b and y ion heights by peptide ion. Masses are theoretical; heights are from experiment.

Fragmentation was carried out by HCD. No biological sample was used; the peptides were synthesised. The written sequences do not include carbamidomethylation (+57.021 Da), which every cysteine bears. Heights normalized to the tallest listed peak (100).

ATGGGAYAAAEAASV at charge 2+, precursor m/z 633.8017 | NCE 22
118.0863 11 y1
173.0921 9 b2
205.1183 100 y2
230.1135 4 b3
276.1554 13 y3
287.1350 3 b4
344.1565 3 b5
347.1925 7 y4
415.1936 10 b6
476.2351 7 y5
547.2722 11 y6
578.2569 10 b7
618.3093 8 y7
649.2940 13 b8
689.3464 5 y8
720.3311 13 b9
791.3682 11 b10
852.4098 4 y9
920.4108 21 b11
991.4479 28 b12
1062.4851 36 b13
1094.5112 2 y13
1149.5171 5 b14

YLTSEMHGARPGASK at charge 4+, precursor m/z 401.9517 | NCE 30
147.1128 11 y1
234.1448 7 y2
277.1547 12 b2
294.1631 6 y9³⁺
337.8433 6 y10³⁺
343.7008 2 y7²⁺
372.2116 30 y8²⁺
409.8681 24 y12³⁺
440.7410 93 y9²⁺
443.5507 24 y13³⁺
459.2562 17 y5
506.2613 53 y10²⁺
570.7826 39 y11²⁺
614.2986 100 y12²⁺
664.8224 41 y13²⁺
686.3944 8 y7
743.4158 62 y8
880.4748 17 y9
1011.5153 2 y10

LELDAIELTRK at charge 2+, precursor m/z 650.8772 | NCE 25
147.1128 17 y1
243.1339 91 b2
303.2139 8 y2
356.2180 11 b3
404.2616 11 y3
415.7584 5 y7²⁺
471.2449 19 b4
473.2718 15 y8²⁺
517.3456 22 y4
529.8138 100 y9²⁺
542.2820 24 b5
577.8244 3 b10²⁺
594.3351 30 y10²⁺
646.3882 65 y5
655.3661 10 b6
759.4723 36 y6
784.4087 7 b7
830.5094 38 y7
945.5364 51 y8
1058.6205 52 y9
1154.6416 13 b10
1187.6631 4 y10

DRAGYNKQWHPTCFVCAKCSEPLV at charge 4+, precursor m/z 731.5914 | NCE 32
118.0863 54 y1
231.1703 17 y2
272.1353 6 b2
328.2231 32 y3
467.2305 7 b8²⁺
538.9125 10 b13³⁺
563.2573 9 b5
587.9353 6 b14³⁺
628.7996 100 b10²⁺
677.3260 16 b11²⁺
727.8499 16 b12²⁺
794.0226 6 b19³⁺
805.3951 9 b7
807.8652 35 b13²⁺
866.0475 10 b21³⁺
881.3994 44 b14²⁺
930.9335 32 b15²⁺
933.4537 12 b8
1010.9489 12 b16²⁺
1046.4674 23 b17²⁺
1256.5919 19 b10

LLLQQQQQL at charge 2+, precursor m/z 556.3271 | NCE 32
132.1019 30 y1
227.1754 100 b2
260.1605 14 y2
340.2595 23 b3
388.2191 3 y3
468.3181 26 b4
596.3766 23 b5
724.4352 25 b6
852.4938 8 b7

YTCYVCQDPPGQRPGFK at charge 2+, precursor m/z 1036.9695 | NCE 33
265.1183 1 b2
425.1489 13 b3
448.2554 4 y4
492.2747 1 y9²⁺
588.2123 6 b4
604.3566 2 y5
687.2807 4 b5
886.4894 5 y8
904.9140 2 y15²⁺
983.5421 100 y9
1090.3969 5 b8
1098.5691 1 y10
1386.6583 7 y12
1485.7267 1 y13

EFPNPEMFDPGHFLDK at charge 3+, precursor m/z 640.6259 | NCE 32
147.1128 15 y1
262.1397 14 y2
277.1183 13 b2
330.1792 6 y5²⁺
375.2238 8 y3
407.2163 65 y7²⁺
522.2922 18 y4
603.7842 3 y10²⁺
668.3055 11 y11²⁺
716.3726 11 y6
716.8319 55 y12²⁺
773.8534 6 y13²⁺
813.4254 100 y7
822.3798 8 y14²⁺
928.4523 15 y8
1075.5208 13 y9
1206.5612 14 y10
1335.6038 5 y11
1432.6566 11 y12

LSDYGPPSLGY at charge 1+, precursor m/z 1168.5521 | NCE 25
182.0812 1 y1
316.1503 1 b3
479.2137 1 b4
536.2715 4 y5
633.3243 100 y6
690.3457 32 y7
730.3406 5 b7
817.3727 12 b8
853.4091 7 y8
930.4567 31 b9
968.4360 3 y9
987.4782 10 b10
1055.4680 1 y10

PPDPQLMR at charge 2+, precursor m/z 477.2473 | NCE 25
175.1190 10 y1
195.1128 5 b2
306.1594 2 y2
310.1397 37 b3
322.6811 13 y5²⁺
380.1945 8 y6²⁺
419.2435 2 y3
428.7209 100 y7²⁺
535.2511 2 b5
547.3021 3 y4
644.3549 74 y5
648.3351 4 b6
759.3818 17 y6
779.3756 6 b7
856.4346 53 y7

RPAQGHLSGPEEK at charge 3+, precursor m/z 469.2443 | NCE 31
147.1128 27 y1
254.1611 4 b2
276.1554 26 y2
324.1722 100 b6²⁺
325.1983 2 b3
380.7143 20 b7²⁺
405.1980 2 y3
424.2303 25 b8²⁺
448.7273 4 y8²⁺
452.7410 45 b9²⁺
501.2674 17 b10²⁺
502.2508 15 y4
510.2783 58 b5
541.2673 2 y10²⁺
559.2722 26 y5
565.7887 46 b11²⁺
625.3122 6 y12²⁺
630.3100 22 b12²⁺
646.3043 86 y6
647.3372 79 b6
759.3883 42 y7
760.4213 25 b7
847.4533 10 b8
904.4748 15 b9

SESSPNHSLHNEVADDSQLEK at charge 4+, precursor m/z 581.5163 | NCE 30
147.1128 56 y1
217.0819 76 b2
276.1554 11 y2
389.2395 11 y3
440.5252 23 b12³⁺
538.7414 16 b10²⁺
604.3301 23 y5
644.9731 45 y17³⁺
660.2842 26 b12²⁺
673.9837 19 y18³⁺
702.9944 56 y19³⁺
709.8184 14 b13²⁺
719.3570 27 y6
745.3369 14 b14²⁺
749.3626 100 y13²⁺
834.3840 37 y7
860.3639 15 b16²⁺
861.4081 13 y15²⁺
905.4211 65 y8
918.4296 14 y16²⁺
966.9559 12 y17²⁺
1004.4895 21 y9

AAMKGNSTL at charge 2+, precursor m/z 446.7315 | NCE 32
132.1019 100 y1
143.0815 64 b2
233.1496 27 y2
274.1220 5 b3
287.1443 7 b6²⁺
459.2384 5 b5
573.2814 47 b6
619.3409 16 y6
660.3134 31 b7
750.3815 41 y7
761.3610 16 b8
821.4186 7 y8